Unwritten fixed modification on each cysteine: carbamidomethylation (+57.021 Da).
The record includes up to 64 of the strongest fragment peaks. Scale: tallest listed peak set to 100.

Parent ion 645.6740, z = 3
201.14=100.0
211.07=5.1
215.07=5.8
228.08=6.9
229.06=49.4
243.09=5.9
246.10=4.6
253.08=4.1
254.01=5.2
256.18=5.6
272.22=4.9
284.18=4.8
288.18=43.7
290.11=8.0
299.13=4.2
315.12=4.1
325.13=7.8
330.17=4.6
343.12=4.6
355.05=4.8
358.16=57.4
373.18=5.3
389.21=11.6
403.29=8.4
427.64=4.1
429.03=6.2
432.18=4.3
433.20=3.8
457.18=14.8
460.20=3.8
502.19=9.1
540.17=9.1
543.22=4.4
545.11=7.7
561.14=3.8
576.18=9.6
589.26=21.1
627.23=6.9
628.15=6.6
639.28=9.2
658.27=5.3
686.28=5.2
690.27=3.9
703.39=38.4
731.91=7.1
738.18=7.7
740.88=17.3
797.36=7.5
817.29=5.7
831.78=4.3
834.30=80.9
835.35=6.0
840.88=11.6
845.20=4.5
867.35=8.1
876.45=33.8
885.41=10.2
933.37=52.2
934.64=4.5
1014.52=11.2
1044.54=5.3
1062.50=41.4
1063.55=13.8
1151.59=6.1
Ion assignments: y(2) 290.11 | y(3) or b(3) 389.21 | y(4) or b(8)²⁺ 502.19 | y(5) 589.26 | y(6)-NH3 686.28 | y(6) 703.39 | y(7) 834.30 | y(7)+i 835.35 | y(8) 933.37 | y(9) 1062.50 | y(9)+i 1063.55
Putative peptide: LQFQKDIEVMNSLVDR (prob. 99%)
Molecular formula: C84H139N23O27S | Mass error: +3.6 ppm | Intensity explained: 33% | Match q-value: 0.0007 | Precursor neutral mass: 1934.000 Da | Order not shown by the fragments: L1-I7, S12-V14, D15-R16

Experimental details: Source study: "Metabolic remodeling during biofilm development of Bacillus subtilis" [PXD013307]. Biological source: Bacillus subtilis subsp. subtilis NCIB 3610 = ATCC 6051 = DSM 10. Proteolytic enzyme: trypsin. Which fragmentation method? HCD. Fragment tolerance: 0.5 m/z.